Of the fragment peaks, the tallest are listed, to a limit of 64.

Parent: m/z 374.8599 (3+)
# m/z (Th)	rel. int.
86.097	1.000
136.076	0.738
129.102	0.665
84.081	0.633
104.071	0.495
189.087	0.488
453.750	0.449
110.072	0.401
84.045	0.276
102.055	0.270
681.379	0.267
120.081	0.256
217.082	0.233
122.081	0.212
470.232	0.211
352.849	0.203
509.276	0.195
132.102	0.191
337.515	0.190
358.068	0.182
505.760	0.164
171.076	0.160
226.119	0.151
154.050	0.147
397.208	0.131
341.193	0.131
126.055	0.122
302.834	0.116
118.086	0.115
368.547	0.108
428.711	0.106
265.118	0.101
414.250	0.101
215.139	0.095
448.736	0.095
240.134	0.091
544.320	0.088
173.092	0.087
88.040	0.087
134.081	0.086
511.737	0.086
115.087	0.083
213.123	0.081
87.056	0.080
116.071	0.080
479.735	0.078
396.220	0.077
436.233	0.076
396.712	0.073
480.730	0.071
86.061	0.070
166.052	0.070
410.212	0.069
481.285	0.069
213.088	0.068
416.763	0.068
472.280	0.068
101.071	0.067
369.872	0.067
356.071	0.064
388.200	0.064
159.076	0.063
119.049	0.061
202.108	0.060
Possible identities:
1. SEPQHQQRL: fairly confident
Mass error: +0.1 ppm; Intensity explained: 35%; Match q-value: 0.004; Protein match: Cip1-interacting zinc finger protein (CIZ1, Q9ULV3); Measured neutral mass: 1121.558 Da
Explained peaks:
- immonium E-H2O, 84.045
- immonium L/I, 86.097
- immonium Q, 101.071
- immonium E, 102.055
- immonium H, 110.072
- y1, 132.102
- a2, 189.087
- b2, 217.082
- y7³⁺, 302.834
- y5²⁺, 341.193
- y6-NH3²⁺, 396.712
- y7²⁺, 453.750
- y4, 544.320
- y5, 681.379

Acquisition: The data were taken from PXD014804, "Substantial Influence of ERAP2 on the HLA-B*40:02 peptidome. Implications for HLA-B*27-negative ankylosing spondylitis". The sample was obtained from Homo sapiens. The sample: strain: HMy2.C1R transfected with HLA-B*40:02; material: B lymphoblastoid cells; extract: HLA class I-bound peptides (W6/32 immunoaffinity, acid elution). No protease was used to prepare these peptides. Acquisition details: instrument Q Exactive, fragmentation HCD.